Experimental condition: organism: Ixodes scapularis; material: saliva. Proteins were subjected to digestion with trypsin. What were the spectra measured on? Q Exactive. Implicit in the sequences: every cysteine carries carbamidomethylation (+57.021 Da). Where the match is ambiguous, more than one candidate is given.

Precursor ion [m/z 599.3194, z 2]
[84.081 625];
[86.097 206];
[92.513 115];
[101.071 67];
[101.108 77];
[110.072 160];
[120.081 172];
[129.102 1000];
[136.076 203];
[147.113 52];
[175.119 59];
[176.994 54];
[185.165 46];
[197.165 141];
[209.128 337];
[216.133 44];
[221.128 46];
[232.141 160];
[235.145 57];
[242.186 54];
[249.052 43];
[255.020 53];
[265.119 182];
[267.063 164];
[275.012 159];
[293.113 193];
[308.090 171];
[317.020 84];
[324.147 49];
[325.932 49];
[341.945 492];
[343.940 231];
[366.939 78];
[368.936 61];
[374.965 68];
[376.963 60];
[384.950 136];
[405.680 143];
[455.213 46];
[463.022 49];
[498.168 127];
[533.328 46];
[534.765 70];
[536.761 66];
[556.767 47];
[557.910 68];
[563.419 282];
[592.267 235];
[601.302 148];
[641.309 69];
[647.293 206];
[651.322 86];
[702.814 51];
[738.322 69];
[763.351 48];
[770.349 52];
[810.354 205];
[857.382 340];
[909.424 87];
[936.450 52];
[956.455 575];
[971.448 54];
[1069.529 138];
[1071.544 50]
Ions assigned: {"84.081": "K-NH3 immonium", "86.097": "L/I immonium", "101.108": "a1", "136.076": "Y immonium", "175.119": "y1", "242.186": "b2", "641.309": "y5", "770.349": "y6", "857.382": "y7", "956.455": "y8", "1069.529": "y9"}
Peptide: KIVSEMAYTR (0.99)
Modified residues: none
Elemental formula: C52H88N14O16S
Precursor mass error: +1.6 ppm
Cleavages seen: 6 of 9
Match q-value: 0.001
Neutral mass: 1196.624 Da